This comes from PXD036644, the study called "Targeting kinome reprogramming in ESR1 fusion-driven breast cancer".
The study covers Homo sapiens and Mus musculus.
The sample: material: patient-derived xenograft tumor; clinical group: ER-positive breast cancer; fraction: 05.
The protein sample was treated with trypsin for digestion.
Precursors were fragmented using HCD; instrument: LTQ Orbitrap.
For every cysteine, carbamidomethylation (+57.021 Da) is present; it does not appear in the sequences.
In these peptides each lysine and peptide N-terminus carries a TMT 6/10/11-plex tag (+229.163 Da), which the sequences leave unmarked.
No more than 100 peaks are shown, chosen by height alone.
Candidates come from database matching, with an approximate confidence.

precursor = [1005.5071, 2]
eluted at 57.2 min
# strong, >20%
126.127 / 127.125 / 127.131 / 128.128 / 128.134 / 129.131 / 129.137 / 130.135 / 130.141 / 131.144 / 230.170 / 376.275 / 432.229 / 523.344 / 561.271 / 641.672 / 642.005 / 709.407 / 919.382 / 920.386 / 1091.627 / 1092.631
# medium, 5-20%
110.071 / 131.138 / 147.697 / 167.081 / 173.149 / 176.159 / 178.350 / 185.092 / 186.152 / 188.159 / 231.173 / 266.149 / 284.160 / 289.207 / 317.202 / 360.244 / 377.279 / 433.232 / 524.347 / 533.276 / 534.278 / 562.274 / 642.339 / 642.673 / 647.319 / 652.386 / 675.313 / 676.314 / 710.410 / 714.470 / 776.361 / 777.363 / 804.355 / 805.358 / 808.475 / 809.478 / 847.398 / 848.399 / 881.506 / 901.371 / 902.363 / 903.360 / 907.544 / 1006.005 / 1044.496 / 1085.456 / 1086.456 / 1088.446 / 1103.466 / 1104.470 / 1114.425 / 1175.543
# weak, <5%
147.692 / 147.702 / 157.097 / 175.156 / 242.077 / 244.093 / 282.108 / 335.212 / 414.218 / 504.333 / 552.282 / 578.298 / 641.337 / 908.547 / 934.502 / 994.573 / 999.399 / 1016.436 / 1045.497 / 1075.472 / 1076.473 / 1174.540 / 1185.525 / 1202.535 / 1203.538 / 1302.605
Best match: SDENEDPSVVGEFK
Confidence: almost certain, 99%
Could also be: none found
PTMs: only the fixed ones
Formula: C81[13C]8H138N18[15N]2O32
Share of listed intensity explained: 83%
Bond coverage: 13 of 13
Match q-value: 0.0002
Order not fixed by the main ion series: none
Explained peaks:
| m/z | ion |
|---|---|
| 126.127 | tag reporter |
| 127.125 | tag reporter |
| 127.131 | tag reporter |
| 128.128 | tag reporter |
| 128.134 | tag reporter |
| 129.131 | tag reporter |
| 129.137 | tag reporter |
| 130.135 | tag reporter |
| 130.141 | tag reporter |
| 131.138 | tag reporter |
| 131.144 | tag reporter |
| 157.097 | int(VG) |
| 167.081 | int(PS-H2O) |
| 185.092 | int(PS) |
| 230.170 | intact tag |
| 231.173 | intact tag M+1 |
| 244.093 | int(EN) |
| 266.149 | int(PSV-H2O) |
| 284.160 | int(PSV) |
| 289.207 | a1 |
| 317.202 | b1 |
| 376.275 | y1 |
| 377.279 | y1 M+1 |
| 414.218 | b2-H2O |
| 432.229 | b2 |
| 433.232 | b2 M+1 |
| 523.344 | y2 |
| 524.347 | y2 M+1 |
| 533.276 | a3 |
| 534.278 | a3 M+1 |
| 561.271 | b3 |
| 562.274 | b3 M+1 |
| 647.319 | a4 |
| 652.386 | y3 |
| 675.313 | b4 |
| 676.314 | b4 M+1 |
| 709.407 | y4 |
| 710.410 | y4 M+1 |
| 776.361 | a5 |
| 777.363 | a5 M+1 |
| 804.355 | b5 |
| 805.358 | b5 M+1 |
| 808.475 | y5 |
| 809.478 | y5 M+1 |
| 901.371 | b6-H2O |
| 902.363 | b6-NH3 |
| 903.360 | b6-NH3 M+1 |
| 907.544 | y6 |
| 908.547 | y6 M+1 |
| 919.382 | b6 |
| 920.386 | b6 M+1 |
| 994.573 | y7 |
| 1016.436 | b7 |
| 1075.472 | a8 |
| 1076.473 | a8 M+1 |
| 1085.456 | b8-H2O |
| 1091.627 | y8 |
| 1103.466 | b8 |
| 1104.470 | b8 M+1 |
| 1174.540 | a9 |
| 1202.535 | b9 |
| 1203.538 | b9 M+1 |